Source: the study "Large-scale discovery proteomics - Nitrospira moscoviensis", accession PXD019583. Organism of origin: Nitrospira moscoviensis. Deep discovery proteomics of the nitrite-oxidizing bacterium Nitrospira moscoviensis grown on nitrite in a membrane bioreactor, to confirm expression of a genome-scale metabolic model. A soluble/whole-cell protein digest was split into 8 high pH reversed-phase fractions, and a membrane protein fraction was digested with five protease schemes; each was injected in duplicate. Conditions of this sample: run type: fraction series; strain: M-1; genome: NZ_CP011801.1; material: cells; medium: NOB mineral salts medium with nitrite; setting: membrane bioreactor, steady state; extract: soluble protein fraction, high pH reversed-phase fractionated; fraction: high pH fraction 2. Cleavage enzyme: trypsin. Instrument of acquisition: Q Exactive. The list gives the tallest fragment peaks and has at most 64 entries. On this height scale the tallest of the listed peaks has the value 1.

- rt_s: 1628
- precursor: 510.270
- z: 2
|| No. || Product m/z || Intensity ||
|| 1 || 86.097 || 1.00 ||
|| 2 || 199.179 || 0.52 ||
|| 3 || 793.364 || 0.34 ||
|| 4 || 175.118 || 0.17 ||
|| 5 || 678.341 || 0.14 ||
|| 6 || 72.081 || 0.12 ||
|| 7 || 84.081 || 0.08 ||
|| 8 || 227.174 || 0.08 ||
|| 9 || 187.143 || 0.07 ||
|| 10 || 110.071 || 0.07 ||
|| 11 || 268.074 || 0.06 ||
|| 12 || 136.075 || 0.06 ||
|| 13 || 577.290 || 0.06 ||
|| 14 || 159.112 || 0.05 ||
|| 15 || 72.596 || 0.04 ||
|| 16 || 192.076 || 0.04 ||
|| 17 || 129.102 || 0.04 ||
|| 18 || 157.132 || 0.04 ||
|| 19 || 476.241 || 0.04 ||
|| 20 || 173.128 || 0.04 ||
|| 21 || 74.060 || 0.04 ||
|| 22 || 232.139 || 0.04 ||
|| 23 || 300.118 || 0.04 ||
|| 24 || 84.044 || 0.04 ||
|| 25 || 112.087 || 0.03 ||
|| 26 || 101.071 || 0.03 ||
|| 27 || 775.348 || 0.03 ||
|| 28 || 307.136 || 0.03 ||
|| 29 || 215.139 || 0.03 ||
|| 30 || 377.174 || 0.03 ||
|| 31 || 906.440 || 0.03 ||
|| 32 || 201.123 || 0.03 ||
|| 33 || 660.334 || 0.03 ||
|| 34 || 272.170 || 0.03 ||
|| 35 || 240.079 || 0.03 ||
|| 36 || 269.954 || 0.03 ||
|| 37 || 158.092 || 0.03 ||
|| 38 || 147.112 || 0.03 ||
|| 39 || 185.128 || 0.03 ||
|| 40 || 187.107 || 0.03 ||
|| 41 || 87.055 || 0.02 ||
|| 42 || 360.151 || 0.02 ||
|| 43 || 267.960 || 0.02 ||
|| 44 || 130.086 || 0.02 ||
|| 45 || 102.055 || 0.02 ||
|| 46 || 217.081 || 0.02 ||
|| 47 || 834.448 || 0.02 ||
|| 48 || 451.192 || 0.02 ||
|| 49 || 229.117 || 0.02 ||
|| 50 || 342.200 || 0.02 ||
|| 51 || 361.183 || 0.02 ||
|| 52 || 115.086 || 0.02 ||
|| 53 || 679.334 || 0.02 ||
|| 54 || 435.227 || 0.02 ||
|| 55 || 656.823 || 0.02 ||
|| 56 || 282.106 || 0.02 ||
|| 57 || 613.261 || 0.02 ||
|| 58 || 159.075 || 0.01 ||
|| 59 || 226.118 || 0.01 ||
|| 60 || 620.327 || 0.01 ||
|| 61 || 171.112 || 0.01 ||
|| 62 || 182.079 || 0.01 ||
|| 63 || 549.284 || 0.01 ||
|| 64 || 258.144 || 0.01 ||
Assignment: LIDTTVSDR (confidence 99%)
Mods: none
Bond coverage: 7 of 8
Protein match: Putative DNA mismatch repair protein, MutS family (NITMOv2_1078, A0A0K2G9H6)
Protein positions: 134-142
Species: Nitrospira moscoviensis
Precursor neutral mass: 1018.525 Da
Residues whose order the peaks leave open: S7-D8
Peak annotations: 175.12 (y1), 377.17 (y3), 476.24 (y4), 577.29 (y5), 678.34 (y6), 793.36 (y7), 906.44 (y8), 227.17 (b2), 342.20 (b3), 158.09 (y1-NH3), 360.15 (y3-NH3), 660.33 (y6-H2O), 775.35 (y7-H2O), 199.18 (a2), 159.11 (internal VS-CO), 173.13 (internal TV-CO), 187.11 (internal VS), 201.12 (internal TV), 217.08 (internal DT), 229.12 (internal ID), 72.08 (V immonium), 74.06 (T immonium), 86.10 (L/I immonium), 112.09 (R-NH3 immonium)